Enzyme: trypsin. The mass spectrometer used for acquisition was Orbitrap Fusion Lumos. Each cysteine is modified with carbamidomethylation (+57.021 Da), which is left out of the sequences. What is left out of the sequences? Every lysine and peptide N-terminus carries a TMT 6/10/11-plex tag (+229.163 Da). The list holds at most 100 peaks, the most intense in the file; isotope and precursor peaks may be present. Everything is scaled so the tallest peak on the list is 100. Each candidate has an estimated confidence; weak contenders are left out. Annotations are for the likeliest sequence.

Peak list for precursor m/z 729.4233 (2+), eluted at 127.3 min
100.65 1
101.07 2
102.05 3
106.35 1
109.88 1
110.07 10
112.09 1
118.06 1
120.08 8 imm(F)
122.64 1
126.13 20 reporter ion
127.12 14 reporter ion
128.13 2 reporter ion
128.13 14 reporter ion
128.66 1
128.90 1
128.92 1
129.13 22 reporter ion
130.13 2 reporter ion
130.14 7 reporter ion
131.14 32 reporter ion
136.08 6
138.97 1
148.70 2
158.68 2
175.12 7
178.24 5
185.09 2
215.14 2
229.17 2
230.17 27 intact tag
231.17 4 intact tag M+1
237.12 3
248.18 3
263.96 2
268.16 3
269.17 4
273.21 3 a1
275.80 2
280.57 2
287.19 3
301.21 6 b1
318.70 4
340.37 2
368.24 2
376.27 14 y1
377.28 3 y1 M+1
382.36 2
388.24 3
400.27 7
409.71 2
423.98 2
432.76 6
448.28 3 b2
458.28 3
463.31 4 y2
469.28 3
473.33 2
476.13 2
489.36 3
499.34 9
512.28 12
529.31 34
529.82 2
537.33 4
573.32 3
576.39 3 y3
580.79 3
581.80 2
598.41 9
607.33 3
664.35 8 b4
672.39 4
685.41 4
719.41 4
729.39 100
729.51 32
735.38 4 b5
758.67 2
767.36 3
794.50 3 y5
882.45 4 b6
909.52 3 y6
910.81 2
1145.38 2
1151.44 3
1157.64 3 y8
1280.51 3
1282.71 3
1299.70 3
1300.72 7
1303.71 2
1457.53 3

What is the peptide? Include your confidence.
AFTDAFLSK (firm, 99%)

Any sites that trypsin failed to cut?
There are none.